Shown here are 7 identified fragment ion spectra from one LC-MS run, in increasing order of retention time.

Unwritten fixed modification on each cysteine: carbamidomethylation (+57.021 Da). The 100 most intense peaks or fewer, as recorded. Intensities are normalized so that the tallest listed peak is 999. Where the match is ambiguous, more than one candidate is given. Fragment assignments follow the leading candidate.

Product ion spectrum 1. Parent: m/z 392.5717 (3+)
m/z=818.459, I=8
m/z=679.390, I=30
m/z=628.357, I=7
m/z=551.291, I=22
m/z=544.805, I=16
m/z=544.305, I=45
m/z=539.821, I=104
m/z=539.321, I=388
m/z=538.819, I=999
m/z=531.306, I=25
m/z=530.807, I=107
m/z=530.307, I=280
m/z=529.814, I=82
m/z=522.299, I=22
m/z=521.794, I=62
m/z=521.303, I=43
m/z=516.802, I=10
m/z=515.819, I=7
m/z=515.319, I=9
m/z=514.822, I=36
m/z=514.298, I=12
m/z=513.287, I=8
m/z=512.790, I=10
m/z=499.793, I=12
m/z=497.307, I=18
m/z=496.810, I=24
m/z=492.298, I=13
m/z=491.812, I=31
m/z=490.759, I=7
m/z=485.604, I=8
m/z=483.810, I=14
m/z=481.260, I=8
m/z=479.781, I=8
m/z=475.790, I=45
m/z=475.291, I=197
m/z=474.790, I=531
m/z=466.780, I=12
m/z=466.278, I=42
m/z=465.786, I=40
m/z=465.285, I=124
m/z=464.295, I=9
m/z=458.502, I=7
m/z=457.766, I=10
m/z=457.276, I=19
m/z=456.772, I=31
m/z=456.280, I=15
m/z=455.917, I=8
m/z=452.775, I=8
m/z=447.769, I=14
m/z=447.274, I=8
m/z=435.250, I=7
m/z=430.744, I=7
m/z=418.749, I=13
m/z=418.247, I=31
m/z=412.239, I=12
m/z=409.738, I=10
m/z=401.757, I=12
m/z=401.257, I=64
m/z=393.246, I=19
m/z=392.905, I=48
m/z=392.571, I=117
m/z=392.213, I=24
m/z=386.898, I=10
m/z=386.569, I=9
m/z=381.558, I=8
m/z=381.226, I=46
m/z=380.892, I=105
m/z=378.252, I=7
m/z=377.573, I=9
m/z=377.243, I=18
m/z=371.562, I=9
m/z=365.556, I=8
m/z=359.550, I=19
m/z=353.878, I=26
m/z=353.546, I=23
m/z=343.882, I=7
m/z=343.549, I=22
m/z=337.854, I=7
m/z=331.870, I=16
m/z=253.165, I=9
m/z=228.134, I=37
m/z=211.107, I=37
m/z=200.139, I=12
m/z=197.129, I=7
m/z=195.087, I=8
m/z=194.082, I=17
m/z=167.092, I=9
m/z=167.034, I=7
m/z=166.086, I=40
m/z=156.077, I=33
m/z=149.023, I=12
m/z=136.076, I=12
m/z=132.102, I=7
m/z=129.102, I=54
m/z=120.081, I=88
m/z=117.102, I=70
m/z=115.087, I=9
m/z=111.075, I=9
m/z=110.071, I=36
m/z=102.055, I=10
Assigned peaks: 166.086: y1 | 551.291: y5 | 679.390: y6 | 418.247: y7(2+) | 474.790: y8(2+) | 538.819: y9(2+) | 359.550: y9(3+) | 228.134: b2 | 818.459: y7-NH3 | 409.738: y7-NH3(2+) | 466.278: y8-NH3(2+) | 529.814: y9-H2O(2+) | 530.307: y9-NH3(2+) | 211.107: b2-NH3 | 496.810: b9-H2O(2+) | 200.139: a2 | 386.569: prec-H2O(3+) | 386.898: prec-NH3(3+) | 392.571: prec(3+) | 120.081: immonium F | 392.905: prec(3+)+i | 418.749: y7(2+)+i | 466.780: y8-NH3(2+)+i | 475.291: y8(2+)+i | 475.790: y8(2+)+2i | 497.307: b9-H2O(2+)+i | 530.807: y9-NH3(2+)+i | 531.306: y9-NH3(2+)+2i | 539.321: y9(2+)+i | 539.821: y9(2+)+2i
Suggested sequence: VQIRKARGTF
Confidence: high, 99%
Other contenders: nothing close
Modified residues: none | Molecular formula: C52H90N18O13 | Calculated mass: 1174.6935 Da | Precursor error: -0.2 ppm | Backbone bonds with an ion: 6 of 9 | From protein: Cytoplasmic dynein 1 heavy chain 1 (DYNC1H1, Q14204) | Position in protein: 1084-1093 | Order taken from the database: A6-T9

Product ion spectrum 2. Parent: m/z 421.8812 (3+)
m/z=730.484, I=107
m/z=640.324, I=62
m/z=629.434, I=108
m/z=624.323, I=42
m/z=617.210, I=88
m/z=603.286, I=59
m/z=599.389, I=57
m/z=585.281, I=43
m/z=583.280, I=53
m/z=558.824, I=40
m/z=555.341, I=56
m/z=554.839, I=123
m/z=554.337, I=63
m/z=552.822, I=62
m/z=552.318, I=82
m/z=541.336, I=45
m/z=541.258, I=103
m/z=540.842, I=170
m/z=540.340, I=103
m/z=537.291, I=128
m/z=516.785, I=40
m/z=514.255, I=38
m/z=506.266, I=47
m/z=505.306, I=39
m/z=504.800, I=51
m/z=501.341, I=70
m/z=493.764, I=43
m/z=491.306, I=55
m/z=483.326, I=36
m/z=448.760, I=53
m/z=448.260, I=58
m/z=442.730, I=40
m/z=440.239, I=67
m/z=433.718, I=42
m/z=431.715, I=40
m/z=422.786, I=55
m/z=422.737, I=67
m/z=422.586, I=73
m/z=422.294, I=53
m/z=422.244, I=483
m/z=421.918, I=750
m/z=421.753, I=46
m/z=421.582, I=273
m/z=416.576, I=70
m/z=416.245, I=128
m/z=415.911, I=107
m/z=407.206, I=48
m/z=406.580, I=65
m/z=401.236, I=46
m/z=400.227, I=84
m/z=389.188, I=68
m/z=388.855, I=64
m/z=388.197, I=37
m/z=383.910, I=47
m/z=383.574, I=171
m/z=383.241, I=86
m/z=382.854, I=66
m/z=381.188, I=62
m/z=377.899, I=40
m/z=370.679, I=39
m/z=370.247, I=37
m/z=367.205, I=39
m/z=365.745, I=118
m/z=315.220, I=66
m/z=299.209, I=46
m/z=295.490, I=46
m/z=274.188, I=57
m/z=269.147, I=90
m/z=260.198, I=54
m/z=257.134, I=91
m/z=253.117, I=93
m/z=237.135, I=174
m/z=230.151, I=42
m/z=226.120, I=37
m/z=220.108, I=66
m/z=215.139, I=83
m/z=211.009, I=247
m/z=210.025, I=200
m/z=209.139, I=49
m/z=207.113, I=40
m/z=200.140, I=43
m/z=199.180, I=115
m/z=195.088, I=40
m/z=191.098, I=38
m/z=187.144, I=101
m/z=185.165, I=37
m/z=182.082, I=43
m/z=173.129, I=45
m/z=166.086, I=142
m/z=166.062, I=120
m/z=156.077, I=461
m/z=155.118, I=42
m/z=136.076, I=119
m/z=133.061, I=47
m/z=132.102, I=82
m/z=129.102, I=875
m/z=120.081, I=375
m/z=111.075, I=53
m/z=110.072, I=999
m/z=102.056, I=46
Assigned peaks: 166.086: y1 | 253.117: y2 | 603.286: y6 | 370.679: y7(2+) | 514.255: y10(2+) | 388.855: y11(3+) | 237.135: b2 | 506.266: b10(2+) | 585.281: y6-H2O | 407.206: b4-H2O | 209.139: a2 | 381.188: internal SVHG | 110.072: immonium H | 120.081: immonium F | 111.075: immonium H+i | 389.188: y11(3+)+i
Suggested sequence: VHTSVHGVGHSF
Confidence: fairly high, 85%
Other contenders: another sequence or form - very low, 15%
Modified residues: none | Molecular formula: C56H82N18O16 | Calculated mass: 1262.6156 Da | Precursor error: +4.9 ppm | Backbone bonds with an ion: 6 of 11 | From protein: Phosphopentomutase (PGM2, Q96G03) | Position in protein: 251-262 | Order taken from the database: T3-V5, G7-H10

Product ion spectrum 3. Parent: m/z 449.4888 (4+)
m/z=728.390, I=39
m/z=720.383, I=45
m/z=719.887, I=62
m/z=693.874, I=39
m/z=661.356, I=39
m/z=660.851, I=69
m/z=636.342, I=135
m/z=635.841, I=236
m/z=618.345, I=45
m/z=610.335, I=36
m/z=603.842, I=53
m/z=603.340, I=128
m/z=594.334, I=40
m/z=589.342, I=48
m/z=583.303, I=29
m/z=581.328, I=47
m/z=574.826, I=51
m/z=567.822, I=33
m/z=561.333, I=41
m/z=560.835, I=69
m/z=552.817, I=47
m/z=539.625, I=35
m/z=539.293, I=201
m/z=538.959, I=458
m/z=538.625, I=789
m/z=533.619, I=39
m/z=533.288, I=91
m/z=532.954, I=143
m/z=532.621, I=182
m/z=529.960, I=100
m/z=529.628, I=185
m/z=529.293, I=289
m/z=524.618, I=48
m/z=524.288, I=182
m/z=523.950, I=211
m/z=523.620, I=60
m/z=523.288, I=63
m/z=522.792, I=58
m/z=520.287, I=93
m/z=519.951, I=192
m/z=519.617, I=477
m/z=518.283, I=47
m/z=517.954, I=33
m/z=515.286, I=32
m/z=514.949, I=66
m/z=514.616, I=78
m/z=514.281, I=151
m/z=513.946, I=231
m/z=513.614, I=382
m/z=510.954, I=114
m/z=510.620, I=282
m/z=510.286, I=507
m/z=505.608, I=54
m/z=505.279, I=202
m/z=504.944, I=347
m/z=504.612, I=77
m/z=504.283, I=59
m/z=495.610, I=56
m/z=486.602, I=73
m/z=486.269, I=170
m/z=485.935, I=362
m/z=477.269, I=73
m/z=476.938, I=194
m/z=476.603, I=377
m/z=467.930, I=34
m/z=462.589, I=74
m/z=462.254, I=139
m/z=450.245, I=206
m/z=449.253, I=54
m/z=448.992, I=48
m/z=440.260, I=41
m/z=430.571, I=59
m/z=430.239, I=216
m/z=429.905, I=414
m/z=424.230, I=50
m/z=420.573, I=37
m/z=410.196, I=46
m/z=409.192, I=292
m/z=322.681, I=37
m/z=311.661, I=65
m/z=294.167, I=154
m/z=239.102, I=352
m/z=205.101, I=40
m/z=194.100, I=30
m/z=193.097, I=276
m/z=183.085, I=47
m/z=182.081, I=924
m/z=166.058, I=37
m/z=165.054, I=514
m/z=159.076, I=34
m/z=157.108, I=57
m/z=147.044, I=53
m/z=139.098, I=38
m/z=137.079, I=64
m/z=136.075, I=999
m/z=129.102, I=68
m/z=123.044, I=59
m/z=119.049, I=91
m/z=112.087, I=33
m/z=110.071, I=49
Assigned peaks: 182.081: y1 | 239.102: y2 | 693.874: y13(2+) | 294.167: b2 | 409.192: b3 | 205.101: b3(2+) | 311.661: b5(2+) | 429.905: b11(3+) | 462.254: b12(3+) | 485.935: b13(3+) | 519.617: b14(3+) | 538.625: b15(3+) | 522.792: b9-NH3(2+) | 635.841: b11-NH3(2+) | 719.887: b13-NH3(2+) | 159.076: internal TG | 110.071: immonium H | 112.087: immonium R-NH3 | 136.075: immonium Y | 137.079: immonium Y+i | 183.085: y1+i | 410.196: b3+i | 430.239: b11(3+)+i | 430.571: b11(3+)+2i | 462.589: b12(3+)+i | 486.269: b13(3+)+i | 486.602: b13(3+)+2i | 519.951: b14(3+)+i | 520.287: b14(3+)+2i | 523.288: b9-NH3(2+)+i | 538.959: b15(3+)+i | 539.293: b15(3+)+2i | 539.625: b15(3+)+3i | 636.342: b11-NH3(2+)+i | 720.383: b13-NH3(2+)+i
Suggested sequence: RHDGRLVARPEPATGY
Confidence: high, 99%
Other contenders: nothing close
Modified residues: none | Molecular formula: C77H123N27O23 | Calculated mass: 1793.9285 Da | Precursor error: -1.3 ppm | Backbone bonds with an ion: 8 of 15 | From protein: Fascin (FSCN1, Q16658) | Position in protein: 197-212 | Order taken from the database: R1-H2, G4-R5, L6-E11

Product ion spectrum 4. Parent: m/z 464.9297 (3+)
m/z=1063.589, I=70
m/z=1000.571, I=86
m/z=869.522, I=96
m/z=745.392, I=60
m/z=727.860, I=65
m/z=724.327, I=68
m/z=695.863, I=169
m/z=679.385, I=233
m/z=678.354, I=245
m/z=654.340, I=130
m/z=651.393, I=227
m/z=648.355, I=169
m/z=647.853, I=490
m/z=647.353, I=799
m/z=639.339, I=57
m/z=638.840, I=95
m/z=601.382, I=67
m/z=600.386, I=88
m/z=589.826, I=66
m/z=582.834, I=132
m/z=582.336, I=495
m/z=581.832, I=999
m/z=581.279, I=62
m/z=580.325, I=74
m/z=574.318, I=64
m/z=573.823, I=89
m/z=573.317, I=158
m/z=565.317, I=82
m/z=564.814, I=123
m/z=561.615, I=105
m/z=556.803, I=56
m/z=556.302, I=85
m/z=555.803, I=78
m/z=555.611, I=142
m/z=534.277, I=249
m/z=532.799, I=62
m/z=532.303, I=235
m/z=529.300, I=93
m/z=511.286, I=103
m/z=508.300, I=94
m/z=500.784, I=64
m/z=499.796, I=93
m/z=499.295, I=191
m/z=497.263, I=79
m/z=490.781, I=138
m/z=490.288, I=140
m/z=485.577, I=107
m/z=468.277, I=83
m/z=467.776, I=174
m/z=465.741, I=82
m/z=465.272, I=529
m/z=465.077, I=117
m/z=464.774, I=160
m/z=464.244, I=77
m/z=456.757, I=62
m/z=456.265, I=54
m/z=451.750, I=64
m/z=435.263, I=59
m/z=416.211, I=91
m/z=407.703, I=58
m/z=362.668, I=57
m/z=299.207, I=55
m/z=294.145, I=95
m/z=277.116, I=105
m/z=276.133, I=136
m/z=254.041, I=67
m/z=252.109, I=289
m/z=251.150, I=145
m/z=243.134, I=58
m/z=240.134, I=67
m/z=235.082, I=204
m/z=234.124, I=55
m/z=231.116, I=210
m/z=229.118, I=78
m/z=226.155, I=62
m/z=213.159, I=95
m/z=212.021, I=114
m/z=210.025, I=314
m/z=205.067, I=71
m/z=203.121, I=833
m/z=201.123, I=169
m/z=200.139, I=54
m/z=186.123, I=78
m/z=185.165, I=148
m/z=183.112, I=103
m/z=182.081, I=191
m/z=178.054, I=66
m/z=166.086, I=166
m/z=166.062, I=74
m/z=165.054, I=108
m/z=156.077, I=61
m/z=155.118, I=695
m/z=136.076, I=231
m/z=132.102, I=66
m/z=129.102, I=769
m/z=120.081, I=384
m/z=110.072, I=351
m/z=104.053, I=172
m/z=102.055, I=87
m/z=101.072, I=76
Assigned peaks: 166.086: y1 | 294.145: y2 | 467.776: y7(2+) | 1063.589: y8 | 532.303: y8(2+) | 581.832: y9(2+) | 647.353: y10(2+) | 231.116: b2 | 276.133: y2-H2O | 277.116: y2-NH3 | 573.317: y9-NH3(2+) | 638.840: y10-NH3(2+) | 203.121: a2 | 101.072: immonium Q | 102.055: immonium E | 104.053: immonium M | 120.081: immonium F | 468.277: y7(2+)+i | 573.823: y9-NH3(2+)+i | 582.336: y9(2+)+i | 582.834: y9(2+)+2i | 639.339: y10-NH3(2+)+i | 647.853: y10(2+)+i | 648.355: y10(2+)+2i
Suggested sequence: VMVEVRKEKQF
Confidence: fairly high, 90%
Other contenders: nothing close
Modified residues: none | Molecular formula: C62H105N17O17S | Calculated mass: 1391.7595 Da | Precursor error: +5.6 ppm | Backbone bonds with an ion: 6 of 10 | From protein: Staphylococcal nuclease domain-containing protein 1 (SND1, Q7KZF4) | Position in protein: 861-871 | Order taken from the database: V5-K9

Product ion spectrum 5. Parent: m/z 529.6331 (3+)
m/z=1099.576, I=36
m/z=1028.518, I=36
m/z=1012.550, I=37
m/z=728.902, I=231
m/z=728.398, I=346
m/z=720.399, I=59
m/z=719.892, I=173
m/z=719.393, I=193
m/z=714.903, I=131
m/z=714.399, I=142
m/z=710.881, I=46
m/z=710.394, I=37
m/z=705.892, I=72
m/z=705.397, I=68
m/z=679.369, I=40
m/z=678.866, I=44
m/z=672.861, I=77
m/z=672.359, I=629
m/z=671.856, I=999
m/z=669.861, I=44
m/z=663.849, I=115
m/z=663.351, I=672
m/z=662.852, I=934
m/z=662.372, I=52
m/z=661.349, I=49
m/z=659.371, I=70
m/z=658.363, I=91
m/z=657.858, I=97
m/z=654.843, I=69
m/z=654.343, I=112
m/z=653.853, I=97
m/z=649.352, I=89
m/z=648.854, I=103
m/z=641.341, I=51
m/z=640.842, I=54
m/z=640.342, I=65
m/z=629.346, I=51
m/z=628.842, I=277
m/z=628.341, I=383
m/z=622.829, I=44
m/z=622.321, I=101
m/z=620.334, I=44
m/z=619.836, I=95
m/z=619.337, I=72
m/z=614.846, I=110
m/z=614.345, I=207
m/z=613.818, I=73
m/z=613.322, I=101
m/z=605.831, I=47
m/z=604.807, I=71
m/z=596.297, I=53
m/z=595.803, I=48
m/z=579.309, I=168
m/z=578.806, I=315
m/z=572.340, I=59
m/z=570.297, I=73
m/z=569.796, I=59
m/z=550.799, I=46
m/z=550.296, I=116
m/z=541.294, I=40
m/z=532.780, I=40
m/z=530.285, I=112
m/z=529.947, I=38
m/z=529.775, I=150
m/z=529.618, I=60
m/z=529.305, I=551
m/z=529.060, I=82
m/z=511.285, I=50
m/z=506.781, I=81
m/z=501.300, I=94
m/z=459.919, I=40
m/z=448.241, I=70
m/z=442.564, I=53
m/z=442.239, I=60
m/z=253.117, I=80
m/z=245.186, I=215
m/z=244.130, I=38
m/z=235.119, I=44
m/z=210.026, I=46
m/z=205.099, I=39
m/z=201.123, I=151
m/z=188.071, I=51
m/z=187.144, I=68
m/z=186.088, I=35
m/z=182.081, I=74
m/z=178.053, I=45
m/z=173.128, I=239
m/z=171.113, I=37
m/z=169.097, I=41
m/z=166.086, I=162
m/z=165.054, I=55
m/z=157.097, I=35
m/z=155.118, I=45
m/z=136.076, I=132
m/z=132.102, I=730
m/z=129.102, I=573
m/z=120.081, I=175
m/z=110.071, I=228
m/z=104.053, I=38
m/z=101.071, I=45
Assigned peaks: 132.102: y1 | 245.186: y2 | 1012.550: b9 | 506.781: b9(2+) | 1099.576: b10 | 550.296: b10(2+) | 578.806: b11(2+) | 628.341: b12(2+) | 671.856: b13(2+) | 728.398: b14(2+) | 541.294: b10-H2O(2+) | 569.796: b11-H2O(2+) | 570.297: b11-NH3(2+) | 619.337: b12-H2O(2+) | 662.852: b13-H2O(2+) | 719.393: b14-H2O(2+) | 129.102: internal GV-CO | 157.097: internal GV | 173.128: internal SL-CO | 186.088: internal NA | 201.123: internal SL | 244.130: internal SGV | 550.799: b10(2+)+i | 579.309: b11(2+)+i | 619.836: b12-H2O(2+)+i | 620.334: b12-H2O(2+)+2i | 628.842: b12(2+)+i | 629.346: b12(2+)+2i | 663.351: b13-H2O(2+)+i | 663.849: b13-H2O(2+)+2i | 672.359: b13(2+)+i | 672.861: b13(2+)+2i | 719.892: b14-H2O(2+)+i | 720.399: b14-H2O(2+)+2i | 728.902: b14(2+)+i
Suggested sequence: KVERKEGNASGVSLL
Confidence: high, 99%
Other contenders: nothing close
Modified residues: none | Molecular formula: C67H119N21O23 | Calculated mass: 1585.8788 Da | Precursor error: -0.8 ppm | Backbone bonds with an ion: 6 of 14 | From protein: Elongation factor 1-alpha 2 (EEF1A2, Q05639) | Position in protein: 215-229 | Order taken from the database: K1-A9

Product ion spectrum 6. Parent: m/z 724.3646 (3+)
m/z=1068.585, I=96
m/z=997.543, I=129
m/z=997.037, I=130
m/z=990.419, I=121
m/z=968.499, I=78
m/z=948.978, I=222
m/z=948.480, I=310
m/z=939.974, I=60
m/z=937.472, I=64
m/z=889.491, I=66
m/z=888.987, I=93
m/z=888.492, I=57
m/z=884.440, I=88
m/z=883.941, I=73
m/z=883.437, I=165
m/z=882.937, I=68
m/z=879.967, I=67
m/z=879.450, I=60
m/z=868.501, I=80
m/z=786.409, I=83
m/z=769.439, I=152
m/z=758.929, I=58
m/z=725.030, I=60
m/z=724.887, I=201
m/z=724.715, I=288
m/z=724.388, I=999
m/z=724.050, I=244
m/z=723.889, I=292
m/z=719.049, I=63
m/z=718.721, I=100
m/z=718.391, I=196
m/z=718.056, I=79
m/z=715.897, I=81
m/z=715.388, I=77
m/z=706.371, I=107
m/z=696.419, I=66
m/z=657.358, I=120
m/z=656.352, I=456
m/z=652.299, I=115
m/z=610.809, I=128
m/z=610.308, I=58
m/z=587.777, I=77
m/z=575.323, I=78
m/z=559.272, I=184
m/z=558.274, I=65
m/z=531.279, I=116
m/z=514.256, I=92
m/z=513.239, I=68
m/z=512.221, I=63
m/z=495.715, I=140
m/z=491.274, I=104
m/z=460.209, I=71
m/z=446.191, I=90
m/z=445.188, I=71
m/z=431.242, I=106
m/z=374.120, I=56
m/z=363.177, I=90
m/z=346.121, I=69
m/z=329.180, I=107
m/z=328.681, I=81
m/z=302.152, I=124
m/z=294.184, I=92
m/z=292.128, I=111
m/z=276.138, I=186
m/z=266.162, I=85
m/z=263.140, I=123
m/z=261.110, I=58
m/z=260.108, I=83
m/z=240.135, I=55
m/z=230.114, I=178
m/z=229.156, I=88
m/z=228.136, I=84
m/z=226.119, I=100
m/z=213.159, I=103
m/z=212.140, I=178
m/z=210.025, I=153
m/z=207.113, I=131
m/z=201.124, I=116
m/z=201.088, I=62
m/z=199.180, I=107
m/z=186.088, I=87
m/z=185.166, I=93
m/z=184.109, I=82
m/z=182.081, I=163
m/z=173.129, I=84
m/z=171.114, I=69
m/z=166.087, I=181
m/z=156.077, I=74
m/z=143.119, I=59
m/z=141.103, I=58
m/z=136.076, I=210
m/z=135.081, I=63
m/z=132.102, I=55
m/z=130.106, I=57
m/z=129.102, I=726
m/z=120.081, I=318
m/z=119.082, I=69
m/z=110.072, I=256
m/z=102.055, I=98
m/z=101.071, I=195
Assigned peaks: 166.087: y1 | 294.184: y2 | 431.242: y3 | 656.352: y5 | 328.681: y5(2+) | 769.439: y6 | 868.501: y7 | 1068.585: y9 | 948.480: y18(2+) | 276.138: b2 | 990.419: b10 | 495.715: b10(2+) | 587.777: b12(2+) | 652.299: b13(2+) | 212.140: b2-CH4SO | 226.119: internal PGA | 230.114: internal GAT | 363.177: internal PQH | 491.274: internal PQHK | 101.071: immonium Q | 102.055: immonium E | 110.072: immonium H | 120.081: immonium F | 657.358: y5+i | 948.978: y18(2+)+i
Suggested sequence: M[+15.9949]KPGATGESDLAEVLPQHKF
Confidence: high, 99%
Other contenders: nothing close
Modified residues: oxidation on M1 | Molecular formula: C95H151N25O31S | Calculated mass: 2170.0729 Da | Precursor error: -0.4 ppm | Backbone bonds with an ion: 10 of 19 | From protein: Acyl-CoA dehydrogenase family member 11 (ACAD11, Q709F0) | Position in protein: 1-20 | Order taken from the database: M1-K2, P3-D10, P16-Q17

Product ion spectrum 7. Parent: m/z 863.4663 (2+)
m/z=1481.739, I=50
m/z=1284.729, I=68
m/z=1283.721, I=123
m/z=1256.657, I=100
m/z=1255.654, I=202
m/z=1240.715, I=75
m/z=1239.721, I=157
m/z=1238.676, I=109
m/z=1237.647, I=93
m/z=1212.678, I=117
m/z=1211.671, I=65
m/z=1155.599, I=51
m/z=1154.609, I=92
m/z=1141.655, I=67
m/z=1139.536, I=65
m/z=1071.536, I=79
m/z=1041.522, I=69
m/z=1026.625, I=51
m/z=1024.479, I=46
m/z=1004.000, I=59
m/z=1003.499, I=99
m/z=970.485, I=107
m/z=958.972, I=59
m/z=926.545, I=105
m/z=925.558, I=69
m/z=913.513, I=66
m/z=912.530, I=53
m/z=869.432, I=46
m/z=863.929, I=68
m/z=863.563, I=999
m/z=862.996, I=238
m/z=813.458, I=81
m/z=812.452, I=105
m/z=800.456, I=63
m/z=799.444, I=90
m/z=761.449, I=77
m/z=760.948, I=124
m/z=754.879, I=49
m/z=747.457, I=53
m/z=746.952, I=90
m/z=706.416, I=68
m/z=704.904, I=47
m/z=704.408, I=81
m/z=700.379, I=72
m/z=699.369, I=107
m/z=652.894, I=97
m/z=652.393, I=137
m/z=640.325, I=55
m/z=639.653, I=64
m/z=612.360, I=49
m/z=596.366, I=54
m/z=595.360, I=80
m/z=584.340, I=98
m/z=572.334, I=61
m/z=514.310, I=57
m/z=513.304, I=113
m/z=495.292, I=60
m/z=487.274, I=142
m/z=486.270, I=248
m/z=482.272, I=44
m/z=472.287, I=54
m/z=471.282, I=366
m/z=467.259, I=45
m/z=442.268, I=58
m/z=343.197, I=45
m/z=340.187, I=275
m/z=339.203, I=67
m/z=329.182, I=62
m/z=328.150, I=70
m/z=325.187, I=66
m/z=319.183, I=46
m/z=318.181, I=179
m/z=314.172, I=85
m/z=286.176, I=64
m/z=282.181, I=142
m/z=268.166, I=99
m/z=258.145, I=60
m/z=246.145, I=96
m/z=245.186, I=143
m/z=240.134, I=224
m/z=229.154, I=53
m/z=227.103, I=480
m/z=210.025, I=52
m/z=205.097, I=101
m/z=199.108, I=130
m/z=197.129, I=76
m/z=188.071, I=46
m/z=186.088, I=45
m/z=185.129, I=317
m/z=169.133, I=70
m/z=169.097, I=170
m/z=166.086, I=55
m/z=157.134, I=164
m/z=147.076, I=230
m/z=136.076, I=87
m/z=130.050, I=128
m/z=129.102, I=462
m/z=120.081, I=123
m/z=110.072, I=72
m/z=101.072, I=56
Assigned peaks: 245.186: y2 | 471.282: y4 | 572.334: y5 | 185.129: b2 | 286.176: b3 | 343.197: b4 | 640.325: b7 | 1041.522: b11 | 1154.609: b12 | 1255.654: b13 | 1481.739: b15 | 268.166: b3-H2O | 325.187: b4-H2O | 1237.647: b13-H2O | 157.134: a2 | 328.150: internal TPE | 340.187: internal PEL | 472.287: y4+i | 1256.657: b13+i
Suggested sequence: ALTGPAESKGEITPELL
Confidence: high, 99%
Other contenders: nothing close
Modified residues: none | Molecular formula: C76H128N18O27 | Calculated mass: 1724.9196 Da | Precursor error: -0.9 ppm | Backbone bonds with an ion: 8 of 16 | From protein: Guanine nucleotide-binding protein G(z) subunit alpha (GNAZ, P19086) | Position in protein: 109-125 | Order taken from the database: A1-L2, P5-E7, S8-E11, P14-E15

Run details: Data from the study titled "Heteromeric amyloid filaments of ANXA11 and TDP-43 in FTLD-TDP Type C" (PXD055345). Organism(s): Homo sapiens. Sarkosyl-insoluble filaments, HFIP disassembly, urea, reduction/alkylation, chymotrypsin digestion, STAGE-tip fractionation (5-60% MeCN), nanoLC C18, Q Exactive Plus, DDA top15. Experimental condition: material: prefrontal cortex, sarkosyl-insoluble filament extract; clinical group: FTLD-TDP type C; extract: sarkosyl-insoluble, chymotrypsin digest; fraction: 3. Cleavage enzyme: chymotrypsin. Measured on Q Exactive Plus (HCD).